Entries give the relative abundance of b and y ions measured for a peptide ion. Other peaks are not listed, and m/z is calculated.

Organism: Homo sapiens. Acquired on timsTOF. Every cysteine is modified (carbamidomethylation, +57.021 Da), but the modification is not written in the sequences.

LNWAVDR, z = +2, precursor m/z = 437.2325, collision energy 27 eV
228.134;512 <b2>
290.146;384 <y2>
389.214;562 <y3>
414.214;414 <b3>
460.251;350 <y4>
646.331;596 <y5>
760.374;1000 <y6>

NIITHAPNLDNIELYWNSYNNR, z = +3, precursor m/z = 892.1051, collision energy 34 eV
289.162;62 <y2>
403.205;176 <y3>
477.215;406 <y7^2+>
487.775;267 <b9^2+>
545.288;324 <b10^2+>
558.747;343 <y8^2+>
566.268;283 <y4>
579.325;231 <b5>
602.309;224 <b11^2+>
615.289;429 <y9^2+>
650.362;180 <b6>
653.300;404 <y5>
658.852;132 <b12^2+>
679.810;144 <y10^2+>
723.373;1000 <b13^2+>
767.343;393 <y6>
779.915;205 <b14^2+>
861.446;285 <b15^2+>
861.458;224 <b8>
953.422;416 <y7>
954.486;363 <b16^2+>
974.542;203 <b9>
1011.508;212 <b17^2+>
1012.977;183 <y16^2+>
1048.495;167 <y17^2+>
1055.024;153 <b18^2+>
1089.569;114 <b10>
1116.486;201 <y8>
1136.555;144 <b19^2+>
1167.549;105 <y19^2+>
1203.612;100 <b11>
1224.091;100 <y20^2+>
1229.570;123 <y9>
1316.696;103 <b12>
1358.612;66 <y10>
1445.738;66 <b13>
1558.822;96 <b14>

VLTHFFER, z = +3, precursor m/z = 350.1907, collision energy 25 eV
304.162;190 <y2>
368.182;404 <y5^2+>
418.706;239 <y6^2+>
451.230;211 <y3>
475.248;514 <y7^2+>
598.298;1000 <y4>
735.357;324 <y5>

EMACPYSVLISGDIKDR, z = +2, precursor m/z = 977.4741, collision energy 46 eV
332.127;823 <b3>
492.158;584 <b4>
531.325;522 <y4>
589.211;867 <b5>
646.352;531 <y5>
703.373;1000 <y6>
752.274;425 <b6>
790.405;637 <y7>
903.489;566 <y8>
938.375;558 <b8>
1016.573;248 <y9>
1051.459;345 <b9>
1115.642;593 <y10>
1202.674;327 <y11>
1365.737;257 <y12>
1462.790;487 <y13>

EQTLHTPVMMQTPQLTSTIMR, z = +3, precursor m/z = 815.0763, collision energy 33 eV
304.165;140 <y5^2+>
475.260;193 <y8^2+>
519.258;365 <b9^2+>
523.787;1000 <y9^2+>
574.311;285 <y10^2+>
607.323;119 <y5>
638.340;291 <y11^2+>
648.807;208 <b11^2+>
699.331;267 <b12^2+>
703.860;231 <y12^2+>
708.371;276 <y6>
710.347;249 <b6>
747.858;231 <b13^2+>
807.400;255 <b7>
811.887;172 <b14^2+>
818.915;223 <y14^2+>
821.455;309 <y7>
906.468;267 <b8>
917.965;193 <y16^2+>
949.514;223 <y8>
1037.508;178 <b9>
1046.566;309 <y9>
1147.614;136 <y10>
1157.589;229 <y20^2+>
1168.549;172 <b10>
1275.673;110 <y11>
1296.608;285 <b11>
1397.655;193 <b12>

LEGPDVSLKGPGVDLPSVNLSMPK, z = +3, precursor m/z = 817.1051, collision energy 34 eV
243.134;362 <b2>
300.155;235 <b3>
462.238;362 <y4>
486.763;563 <y9^2+>
512.235;582 <b5>
543.305;605 <y10^2+>
575.322;371 <y5>
611.304;338 <b6>
625.343;305 <b13^2+>
682.856;605 <b14^2+>
689.365;347 <y6>
698.336;263 <b7>
739.398;728 <b15^2+>
755.900;371 <y15^2+>
788.433;526 <y7>
811.420;629 <b8>
875.466;507 <y8>
920.006;474 <y18^2+>
969.540;521 <y19^2+>
972.518;1000 <y9>
994.539;314 <b20^2+>
996.536;249 <b10>
1038.055;253 <b21^2+>
1075.580;385 <y21^2+>
1085.602;211 <y10>
1103.575;216 <b22^2+>
1104.091;268 <y22^2+>
1168.612;413 <y23^2+>
1200.629;235 <y11>
1364.706;235 <b14>
1477.790;155 <b15>